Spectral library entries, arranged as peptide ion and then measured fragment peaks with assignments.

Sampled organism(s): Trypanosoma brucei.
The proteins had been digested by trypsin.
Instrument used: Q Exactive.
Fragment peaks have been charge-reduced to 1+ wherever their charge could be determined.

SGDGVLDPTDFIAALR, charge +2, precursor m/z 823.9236
[
    120.081 , 8 (Imm-F)
    128.596 , 1
    129.102 , 4
    136.076 , 3
    145.061 , 3 (b2)
    175.119 , 8 (y1)
    199.108 , 3 (int(PT))
    213.158 , 1 (int(VL))
    223.507 , 1
    226.119 , 2
    245.129 , 4
    260.087 , 2 (b3)
    282.181 , 3
    299.101 , 2 (b4-H2O)
    314.134 , 2 (int(DPT))
    317.111 , 10 (b4)
    370.171 , 7
    373.119 , 1
    380.156 , 1
    388.182 , 21 (a5)
    398.166 , 11 (b5-H2O)
    416.177 , 9 (b5)
    430.276 , 2 (y4)
    472.180 , 2
    491.313 , 2
    502.272 , 2
    523.674 , 2
    669.328 , 5
    690.430 , 4 (y6)
    1003.559 , 100 (y9)
    1118.589 , 22 (y10)
    1119.573 , 12
    1231.667 , 28 (y11)
]
Confidence in the match: 99%

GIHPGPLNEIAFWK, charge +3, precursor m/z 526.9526
[
    102.056 , 28 (Imm-E)
    110.072 , 59 (Imm-H)
    115.087 , 7
    120.081 , 46 (Imm-F)
    129.103 , 19 (y1-H2O)
    130.065 , 7
    130.087 , 15 (y1-NH3)
    136.076 , 20
    143.118 , 8 (a2)
    147.113 , 28 (y1)
    155.082 , 5 (int(PG))
    159.092 , 54 (Imm-W)
    175.086 , 6
    175.120 , 13
    185.129 , 6 (int(IA))
    191.119 , 5 (int(AF-CO))
    197.129 , 5
    199.181 , 6
    216.099 , 6 (int(NE-CO))
    219.113 , 6 (int(AF))
    226.083 , 8 (int(NE-H2O))
    233.165 , 13
    235.122 , 6 (int(HP))
    244.093 , 12 (int(NE))
    269.161 , 11
    288.172 , 6
    290.163 , 13 (b3-H2O)
    298.157 , 6
    303.214 , 5
    306.161 , 5 (int(FW-CO))
    308.172 , 30 (b3)
    315.182 , 8 (y2-H2O)
    316.167 , 10 (y2-NH3)
    333.193 , 70 (y2)
    334.155 , 9 (int(FW))
    337.227 , 6
    365.219 , 8 (int(PGPL))
    376.235 , 11
    422.240 , 5
    436.218 , 15
    462.248 , 41 (b5)
    479.263 , 6 (int(PGPLN))
    480.262 , 34 (y3)
    530.310 , 7
    551.299 , 100 (y4)
    559.299 , 12 (b6)
    559.303 , 8 (y9++)
    591.281 , 9
    608.305 , 19 (int(PGPLNE))
    631.347 , 5
    644.389 , 34 (a7)
    663.385 , 6
    664.385 , 35 (y5)
    672.386 , 30 (b7)
    701.417 , 6
    713.436 , 6
    786.427 , 30 (b8)
    793.427 , 11 (y6)
    794.409 , 32
    898.445 , 10 (b9-NH3)
    907.463 , 14 (y7)
    915.472 , 43 (b9)
    941.471 , 7
    983.532 , 11
]
Confidence in the match: 99%

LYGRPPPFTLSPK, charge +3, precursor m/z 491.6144
[
    101.072 , 4
    102.056 , 5
    110.072 , 11
    119.050 , 4
    120.081 , 18 (Imm-F)
    129.103 , 23 (y1-H2O)
    130.087 , 11 (y1-NH3)
    136.076 , 100 (Imm-Y)
    143.118 , 6
    147.113 , 19 (y1)
    159.092 , 3
    171.113 , 3
    173.093 , 3
    175.119 , 7
    187.108 , 7
    197.104 , 7
    199.181 , 3
    214.130 , 7 (y4-NH3++)
    215.140 , 5 (int(TL))
    226.155 , 6 (y2-H2O)
    244.166 , 32 (y2)
    249.124 , 8 (int(FT))
    249.160 , 19 (a2)
    260.197 , 9
    265.118 , 7
    272.154 , 3
    277.119 , 4
    331.198 , 11 (y3)
    377.193 , 11 (int(YGR))
    520.302 , 4
    545.332 , 6 (y5)
    559.336 , 3 (a5)
    587.331 , 7 (b5)
    587.343 , 5
    588.401 , 3
    619.381 , 4
    633.302 , 3
    645.332 , 4
    656.388 , 5 (a6)
    663.320 , 4
    684.383 , 9 (b6)
    692.396 , 4 (y6)
    706.416 , 15
    710.460 , 4
    724.356 , 4
    781.441 , 4 (b7)
    789.453 , 6 (y7)
    829.511 , 3
    912.349 , 7
    925.526 , 4
    934.548 , 3
    953.523 , 10
    983.555 , 21 (y9)
    997.442 , 4
    1025.436 , 5
    1035.603 , 7
    1042.462 , 6
    1088.585 , 5
    1098.572 , 3
    1116.585 , 11
    1178.667 , 6 (y11-H2O)
    1196.681 , 52 (y11)
    1341.736 , 8 (y12-H2O)
    1359.745 , 56 (y12)
]
Confidence in the match: 99%

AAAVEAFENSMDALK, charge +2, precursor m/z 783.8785
[
    101.072 , 8
    102.055 , 5 (Imm-E)
    104.053 , 8 (Imm-M)
    110.072 , 49
    115.087 , 8 (a2)
    120.081 , 51 (Imm-F)
    129.103 , 16 (y1-H2O)
    130.086 , 9 (y1-NH3)
    136.076 , 30
    143.082 , 17 (b2)
    143.118 , 11
    147.113 , 12 (y1)
    158.100 , 9
    159.077 , 5
    159.092 , 16
    169.097 , 11
    171.113 , 7
    173.128 , 4
    175.119 , 17
    183.149 , 4
    185.165 , 9
    187.072 , 8
    201.124 , 8
    203.121 , 23
    211.144 , 7
    214.119 , 34 (b3)
    219.116 , 12
    226.119 , 13
    227.103 , 5
    229.119 , 7
    233.129 , 4
    285.191 , 11
    288.134 , 5
    297.155 , 9
    300.155 , 8 (int(AVE))
    316.130 , 5
    329.091 , 11
    442.278 , 13
    529.290 , 17
    551.242 , 18
    579.234 , 19
    656.313 , 5
    676.374 , 8
    734.393 , 6
    778.369 , 9 (y7)
    791.410 , 6
    852.398 , 9
    905.440 , 7
    907.436 , 15 (y8)
    989.525 , 100
    1035.532 , 7
    1052.501 , 17
    1054.492 , 22 (y9)
    1125.533 , 27 (y10)
    1254.576 , 18 (y11)
    1255.559 , 10
    1256.540 , 6
    1257.544 , 7
    1512.727 , 13
    1549.741 , 5
    1567.742 , 57
    1672.759 , 24
    1945.867 , 12
    2122.000 , 5
]
Confidence in the match: 99%